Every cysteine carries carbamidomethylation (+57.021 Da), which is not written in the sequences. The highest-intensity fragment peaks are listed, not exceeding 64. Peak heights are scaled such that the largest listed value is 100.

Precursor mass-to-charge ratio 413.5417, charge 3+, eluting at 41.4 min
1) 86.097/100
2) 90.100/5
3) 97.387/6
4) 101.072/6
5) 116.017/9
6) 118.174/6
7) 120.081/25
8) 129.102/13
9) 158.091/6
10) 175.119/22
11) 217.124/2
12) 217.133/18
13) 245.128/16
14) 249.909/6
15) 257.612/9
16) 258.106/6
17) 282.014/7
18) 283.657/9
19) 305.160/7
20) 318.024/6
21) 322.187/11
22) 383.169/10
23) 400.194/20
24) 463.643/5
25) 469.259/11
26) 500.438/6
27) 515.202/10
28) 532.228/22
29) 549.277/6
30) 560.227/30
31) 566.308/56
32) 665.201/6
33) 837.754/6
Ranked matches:
1. QRDCIPFFR - 99%
Modifications: only the fixed ones
Calculated mass: 1237.6026 Da
Mass error: +0.5 ppm
Intensity explained: 78%
Cleavages seen: 6 of 8
Protein: Eosinophil peroxidase (Epx, D3ZSY4)
Protein positions: 279-287
Order not fixed by the main ion series: Q1-D3
Annotated peaks: [(86.097, "immonium L/I"), (101.072, "a1"), (120.081, "immonium F"), (158.091, "y1-NH3"), (175.119, "y1"), (217.133, "internal PF-CO"), (245.128, "internal PF"), (283.657, "y4 2+"), (305.160, "y2-NH3"), (322.187, "y2"), (383.169, "b3-NH3"), (400.194, "b3"), (469.259, "y3"), (532.228, "a4"), (549.277, "y4-NH3"), (560.227, "b4"), (566.308, "y4")]

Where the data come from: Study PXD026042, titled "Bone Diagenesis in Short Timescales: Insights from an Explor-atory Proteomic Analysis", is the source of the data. This one is from Rattus rattus. The sample: material: limb bone; extract: acid-insoluble guanidine hydrochloride extract. Proteins were subjected to digestion with trypsin. Run on Q Exactive HF.